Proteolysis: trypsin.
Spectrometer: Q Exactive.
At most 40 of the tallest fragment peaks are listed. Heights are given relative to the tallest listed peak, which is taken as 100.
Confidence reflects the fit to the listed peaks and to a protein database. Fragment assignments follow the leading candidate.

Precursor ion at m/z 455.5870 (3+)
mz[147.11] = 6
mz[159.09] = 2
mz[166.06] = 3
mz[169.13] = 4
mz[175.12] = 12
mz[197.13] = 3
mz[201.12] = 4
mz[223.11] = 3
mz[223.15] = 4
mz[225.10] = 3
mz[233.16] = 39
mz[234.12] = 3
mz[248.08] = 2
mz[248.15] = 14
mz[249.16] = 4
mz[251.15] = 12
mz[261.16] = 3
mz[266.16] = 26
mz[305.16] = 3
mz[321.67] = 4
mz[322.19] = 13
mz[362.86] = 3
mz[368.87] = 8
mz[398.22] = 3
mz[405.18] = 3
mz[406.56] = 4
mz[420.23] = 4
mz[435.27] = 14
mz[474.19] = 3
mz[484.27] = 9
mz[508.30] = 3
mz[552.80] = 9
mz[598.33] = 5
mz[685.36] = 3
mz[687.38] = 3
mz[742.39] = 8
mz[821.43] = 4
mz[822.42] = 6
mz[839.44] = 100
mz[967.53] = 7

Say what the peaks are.
175.12 y1 +R | 322.19 y2 +F | 435.27 y3 +I | 598.33 y4 +Y | 685.36 y5 +S | 742.39 y6 +G | 839.44 y7 +P | 967.53 y8 +K | 484.27 y8++ | 552.80 y9++ +H | 368.87 y9+++ | 406.56 y10+++ +I | 261.16 b2 +FI | 398.22 b3 +H | 305.16 y2-NH3 | 821.43 y7-H2O | 822.42 y7-NH3 | 508.30 b4-H2O | 233.16 a2 | 223.15 int IH-CO | 251.15 int IH | 266.16 int HK | 405.18 int PGSY

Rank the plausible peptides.
FIHKPGSYIFR (prob. 99%)